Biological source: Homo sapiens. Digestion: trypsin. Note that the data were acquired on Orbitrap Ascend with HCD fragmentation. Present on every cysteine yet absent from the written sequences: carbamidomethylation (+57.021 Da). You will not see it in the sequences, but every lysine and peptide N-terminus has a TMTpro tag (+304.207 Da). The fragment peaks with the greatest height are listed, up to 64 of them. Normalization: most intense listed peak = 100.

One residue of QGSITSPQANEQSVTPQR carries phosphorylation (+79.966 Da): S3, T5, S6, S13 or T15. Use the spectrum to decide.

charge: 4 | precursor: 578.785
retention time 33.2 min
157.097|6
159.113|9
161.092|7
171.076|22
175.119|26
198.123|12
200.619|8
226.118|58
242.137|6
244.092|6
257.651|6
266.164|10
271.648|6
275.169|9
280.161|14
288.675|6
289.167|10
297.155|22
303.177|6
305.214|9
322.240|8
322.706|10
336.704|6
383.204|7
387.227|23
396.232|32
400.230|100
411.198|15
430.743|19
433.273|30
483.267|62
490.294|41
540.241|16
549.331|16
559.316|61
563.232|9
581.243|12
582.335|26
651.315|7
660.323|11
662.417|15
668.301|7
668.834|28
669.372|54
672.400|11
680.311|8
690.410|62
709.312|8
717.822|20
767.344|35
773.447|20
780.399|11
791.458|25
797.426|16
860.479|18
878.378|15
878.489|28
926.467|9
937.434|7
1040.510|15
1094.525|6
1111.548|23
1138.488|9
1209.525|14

So it is T15: QGSITSPQANEQSVT(ph)PQR. The modification must be on T15, not on S13, to fit y4 at 581.243 and y5 at 680.311. Looking at y12++ at 717.822, y6 at 767.344 and b6 at 878.489, the match is with T15, not with S6. Evidence: y6 at 767.344, b5 at 791.458 and b6 at 878.489. Fits T15. Does not fit T5.

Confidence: 99%
Assignments:
mz,ion
400.23,y3
690.41,b4
483.27,y4-H3PO4
559.32,b3-H2O
226.12,int. PQ
669.37,y6-H3PO4
490.29,b2
767.34,y6
433.27,b1
668.83,y12-H3PO4++
878.49,b6
175.12,y1
582.34,y5-H3PO4
791.46,b5
1111.55,y10-H3PO4
297.16,int. PQA
717.82,y12++
773.45,b5-H2O
860.48,b6-H2O
540.24,int. PQANE
549.33,a3
797.43,y7-H3PO4
878.38,y7-NH3
411.20,int. PQAN
1040.51,y9-H3PO4
662.42,a4
1209.53,y10
581.24,y4
198.12,int. PQ-CO
672.40,b4-H2O
563.23,y4-H2O
926.47,y8-H3PO4
1138.49,y9
305.21,whole tag
680.31,y5
709.31,y12-NH3++
200.62,y3++
383.20,y3-NH3
668.30,int. PQANEQ
242.14,y4-H3PO4++
303.18,y2
244.09,int. NE